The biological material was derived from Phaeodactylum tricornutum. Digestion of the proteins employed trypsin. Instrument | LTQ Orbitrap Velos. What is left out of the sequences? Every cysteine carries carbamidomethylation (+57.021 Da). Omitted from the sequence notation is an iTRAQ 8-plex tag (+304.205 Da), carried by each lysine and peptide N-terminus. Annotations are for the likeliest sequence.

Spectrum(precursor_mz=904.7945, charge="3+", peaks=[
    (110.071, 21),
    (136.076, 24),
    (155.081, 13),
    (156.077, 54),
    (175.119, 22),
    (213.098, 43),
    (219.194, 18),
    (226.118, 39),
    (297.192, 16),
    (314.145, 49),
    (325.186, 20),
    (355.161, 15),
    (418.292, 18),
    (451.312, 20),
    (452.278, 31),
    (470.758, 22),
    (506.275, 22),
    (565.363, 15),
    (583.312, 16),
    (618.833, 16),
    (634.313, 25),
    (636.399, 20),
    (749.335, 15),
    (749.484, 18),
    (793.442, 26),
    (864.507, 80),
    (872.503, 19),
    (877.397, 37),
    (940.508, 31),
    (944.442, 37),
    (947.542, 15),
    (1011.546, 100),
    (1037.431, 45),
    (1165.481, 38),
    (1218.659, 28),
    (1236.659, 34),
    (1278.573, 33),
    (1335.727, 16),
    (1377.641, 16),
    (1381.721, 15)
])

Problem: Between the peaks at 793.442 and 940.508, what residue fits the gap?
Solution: The two peaks differ by 147.066; this matches phenylalanine (F), residue mass 147.068.

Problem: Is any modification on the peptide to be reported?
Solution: Yes (oxidation on M2).

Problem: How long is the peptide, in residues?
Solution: Residue count: 23.

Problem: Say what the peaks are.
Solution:
175.119,y1 +R
634.313,y6
749.335,y7 +D
877.397,y9 +GA
1037.431,y10 +C
1165.481,y11 +Q
1278.573,y12 +L
1377.641,y13 +V
418.292,b1 +I
793.442,b4 +M(ox)EV
940.508,b5 +F
1011.546,b6 +A
1236.659,b9 +PGA
1335.727,b10 +V
947.542,b6-CH4SO
1218.659,b9-H2O
155.081,int(PG)
226.118,int(APG)
325.186,int(PGAV)

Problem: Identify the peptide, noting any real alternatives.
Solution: IM(ox)EVFAPGAVVLQCGADSLSGDR (99%)

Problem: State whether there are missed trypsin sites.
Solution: Zero missed sites.

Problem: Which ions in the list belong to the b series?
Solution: b1, b4, b5, b6, b9 and b10.

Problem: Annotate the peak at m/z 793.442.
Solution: m/z 793.442 is labelled b4, which refers to the first 4 residues (IMEV), charge 1+.